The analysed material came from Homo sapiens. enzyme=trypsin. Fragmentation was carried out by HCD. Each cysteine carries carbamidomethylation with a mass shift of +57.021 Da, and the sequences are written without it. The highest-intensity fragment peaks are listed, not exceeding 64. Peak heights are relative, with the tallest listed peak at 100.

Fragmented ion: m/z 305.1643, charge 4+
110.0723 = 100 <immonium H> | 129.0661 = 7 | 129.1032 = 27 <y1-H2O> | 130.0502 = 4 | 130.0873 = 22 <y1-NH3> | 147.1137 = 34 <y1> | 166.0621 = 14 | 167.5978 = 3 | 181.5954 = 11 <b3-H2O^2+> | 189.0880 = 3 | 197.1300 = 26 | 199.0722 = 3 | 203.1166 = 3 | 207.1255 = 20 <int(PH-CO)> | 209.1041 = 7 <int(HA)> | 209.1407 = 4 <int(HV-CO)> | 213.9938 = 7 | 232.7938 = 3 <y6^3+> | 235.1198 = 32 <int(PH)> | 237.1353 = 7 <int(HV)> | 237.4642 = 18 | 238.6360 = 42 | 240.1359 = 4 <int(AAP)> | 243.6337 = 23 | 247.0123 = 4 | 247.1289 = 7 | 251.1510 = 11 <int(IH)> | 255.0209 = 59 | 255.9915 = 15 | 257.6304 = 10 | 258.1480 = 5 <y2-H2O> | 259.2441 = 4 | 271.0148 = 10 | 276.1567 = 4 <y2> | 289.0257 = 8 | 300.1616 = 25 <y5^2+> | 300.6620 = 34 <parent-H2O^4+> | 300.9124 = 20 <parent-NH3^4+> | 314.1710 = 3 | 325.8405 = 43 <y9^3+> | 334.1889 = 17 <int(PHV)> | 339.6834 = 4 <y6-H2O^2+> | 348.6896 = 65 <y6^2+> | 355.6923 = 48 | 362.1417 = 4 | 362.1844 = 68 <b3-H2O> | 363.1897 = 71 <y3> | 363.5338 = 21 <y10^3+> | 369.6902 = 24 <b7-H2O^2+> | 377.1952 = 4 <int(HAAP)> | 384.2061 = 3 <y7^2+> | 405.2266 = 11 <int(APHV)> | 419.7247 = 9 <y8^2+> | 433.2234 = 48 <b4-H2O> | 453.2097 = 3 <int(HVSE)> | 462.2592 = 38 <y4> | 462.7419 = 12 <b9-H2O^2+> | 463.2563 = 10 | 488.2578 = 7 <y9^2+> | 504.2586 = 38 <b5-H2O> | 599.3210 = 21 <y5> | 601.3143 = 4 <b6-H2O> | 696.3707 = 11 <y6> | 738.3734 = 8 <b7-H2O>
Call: EIHAAPHVSEK (prob. 0.99)
Mass error: +6.6 ppm
Intensity explained: 73%
Protein: Protein kinase C-binding protein NELL1 (NELL1, Q92832)
Location: 66-76
Species: Homo sapiens
Neutral mass: 1216.628 Da
Order not fixed by the main ion series: none